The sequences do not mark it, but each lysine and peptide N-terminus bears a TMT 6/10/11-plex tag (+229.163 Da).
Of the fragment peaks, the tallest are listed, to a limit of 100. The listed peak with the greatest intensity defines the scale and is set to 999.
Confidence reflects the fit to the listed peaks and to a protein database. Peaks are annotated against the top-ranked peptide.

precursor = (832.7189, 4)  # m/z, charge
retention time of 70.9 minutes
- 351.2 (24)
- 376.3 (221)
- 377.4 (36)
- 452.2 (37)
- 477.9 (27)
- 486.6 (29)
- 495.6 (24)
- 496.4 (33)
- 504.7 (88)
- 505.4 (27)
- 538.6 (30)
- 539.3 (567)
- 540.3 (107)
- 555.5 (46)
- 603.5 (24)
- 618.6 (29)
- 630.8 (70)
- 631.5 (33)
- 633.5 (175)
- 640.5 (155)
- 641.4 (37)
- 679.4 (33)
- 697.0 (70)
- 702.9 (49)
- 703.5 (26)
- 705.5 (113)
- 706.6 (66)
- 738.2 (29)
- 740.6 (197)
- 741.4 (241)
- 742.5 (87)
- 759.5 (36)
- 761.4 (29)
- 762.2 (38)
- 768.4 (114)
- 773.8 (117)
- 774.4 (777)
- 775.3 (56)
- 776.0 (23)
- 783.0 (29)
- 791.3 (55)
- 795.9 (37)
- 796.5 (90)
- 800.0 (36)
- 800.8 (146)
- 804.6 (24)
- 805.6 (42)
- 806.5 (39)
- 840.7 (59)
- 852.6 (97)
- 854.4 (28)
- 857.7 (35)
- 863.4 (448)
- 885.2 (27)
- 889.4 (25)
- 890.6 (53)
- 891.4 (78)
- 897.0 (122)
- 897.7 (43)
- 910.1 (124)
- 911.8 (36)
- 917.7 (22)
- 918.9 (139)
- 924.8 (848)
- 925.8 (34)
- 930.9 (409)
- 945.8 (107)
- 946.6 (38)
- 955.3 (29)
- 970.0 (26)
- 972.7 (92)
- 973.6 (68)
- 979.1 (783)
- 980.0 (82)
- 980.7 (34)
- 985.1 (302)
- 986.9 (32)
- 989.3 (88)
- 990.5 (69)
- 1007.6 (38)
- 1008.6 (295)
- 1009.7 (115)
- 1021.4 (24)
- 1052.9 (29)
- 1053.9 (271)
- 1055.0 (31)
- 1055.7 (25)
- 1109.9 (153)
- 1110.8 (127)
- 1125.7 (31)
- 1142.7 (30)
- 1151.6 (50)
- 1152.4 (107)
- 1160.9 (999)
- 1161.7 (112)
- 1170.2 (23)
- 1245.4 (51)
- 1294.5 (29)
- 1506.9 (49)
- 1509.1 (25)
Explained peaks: [(376.3, "y1"), (377.4, "y1+i"), (539.3, "y2"), (540.3, "y2+i"), (633.5, "b7²⁺"), (640.5, "y3"), (641.4, "y3+i"), (741.4, "y4"), (742.5, "y4+i"), (761.4, "b5-H2O"), (852.6, "b11²⁺"), (910.1, "b12²⁺ or y15-H2O²⁺"), (918.9, "y15²⁺"), (945.8, "b13²⁺"), (989.3, "b14²⁺"), (1008.6, "y7"), (1009.7, "y7+i"), (1053.9, "b15²⁺"), (1109.9, "b16²⁺"), (1160.9, "b17²⁺")]
Sequences that fit: {"TFTVTEKPEVIDASELTPAVTTYK": "almost certain"}
Modifications: only the fixed ones; Formula: C143[13C]12H250N29[15N]3O47; Monoisotopic mass: 3326.8470 Da; Precursor error: -0.1 ppm; Explained intensity: 35%; Bond coverage: 12 of 23; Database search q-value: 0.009; Protein: Immunoglobulin G-binding protein G (spg, P06654); Location: 277-300; Species: Streptococcus sp.; Observed mass: 3326.846 Da

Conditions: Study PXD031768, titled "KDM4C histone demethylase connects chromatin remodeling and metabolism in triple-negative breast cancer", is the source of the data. Sample organism: Homo sapiens. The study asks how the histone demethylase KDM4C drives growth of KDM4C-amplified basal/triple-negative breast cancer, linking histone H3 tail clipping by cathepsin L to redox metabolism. KDM4C chromatin immunoprecipitation on magnetic beads, on-bead trypsin digestion, C18 cleanup, TMT-10plex labelling, high-pH reversed-phase fractionation, Dionex Ultimate 3000 UHPLC with LTQ Orbitrap Velos. Enzymatic digestion was performed using trypsin. The mass spectrometer used was LTQ Orbitrap Velos, with CID as the fragmentation method. Fragments were measured at unit resolution, so match them within 0.5 m/z.